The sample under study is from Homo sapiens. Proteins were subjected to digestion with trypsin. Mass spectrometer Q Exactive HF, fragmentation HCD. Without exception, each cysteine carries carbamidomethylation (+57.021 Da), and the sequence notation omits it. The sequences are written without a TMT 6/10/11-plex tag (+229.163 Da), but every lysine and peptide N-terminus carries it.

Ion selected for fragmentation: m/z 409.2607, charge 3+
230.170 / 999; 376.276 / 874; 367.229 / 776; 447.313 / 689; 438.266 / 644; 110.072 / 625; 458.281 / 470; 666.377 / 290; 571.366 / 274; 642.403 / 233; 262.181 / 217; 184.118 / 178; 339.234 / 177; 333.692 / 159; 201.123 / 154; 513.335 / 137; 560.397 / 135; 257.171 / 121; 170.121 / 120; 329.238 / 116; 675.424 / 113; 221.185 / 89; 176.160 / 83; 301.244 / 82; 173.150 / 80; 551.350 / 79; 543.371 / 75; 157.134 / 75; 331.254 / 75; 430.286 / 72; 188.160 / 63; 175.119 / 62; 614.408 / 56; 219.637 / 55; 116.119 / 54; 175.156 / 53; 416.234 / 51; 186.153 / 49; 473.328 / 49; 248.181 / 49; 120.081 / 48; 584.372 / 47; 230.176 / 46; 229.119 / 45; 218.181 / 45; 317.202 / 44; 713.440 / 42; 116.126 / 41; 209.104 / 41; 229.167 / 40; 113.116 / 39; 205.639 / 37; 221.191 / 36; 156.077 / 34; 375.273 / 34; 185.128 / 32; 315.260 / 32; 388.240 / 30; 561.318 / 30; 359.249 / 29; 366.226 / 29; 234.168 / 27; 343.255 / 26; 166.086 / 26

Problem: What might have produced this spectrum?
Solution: HAIDIAK
Conf.: 98%
Runners-up: nothing close

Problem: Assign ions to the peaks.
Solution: 376.28 y1; 447.31 y2; 560.40 y3; 675.42 y4; 367.23 b1; 184.12 b1 2+; 438.27 b2; 219.64 b2 2+; 551.35 b3; 666.38 b4; 333.69 b4 2+; 359.25 y1-NH3; 430.29 y2-NH3; 543.37 y3-NH3; 339.23 a1; 157.13 AI-CO internal; 185.13 AI internal; 201.12 ID-CO internal; 229.12 ID internal; 110.07 imm(H); 230.17 cleaved tag

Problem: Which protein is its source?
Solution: Guanylyl cyclase C (GUCY2C, P25092), residues 889 to 895.

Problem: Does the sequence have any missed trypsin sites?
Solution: Missed sites: 0.

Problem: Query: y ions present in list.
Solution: y1, y2, y3 and y4.

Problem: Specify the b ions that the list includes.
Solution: b1, b2, b3 and b4.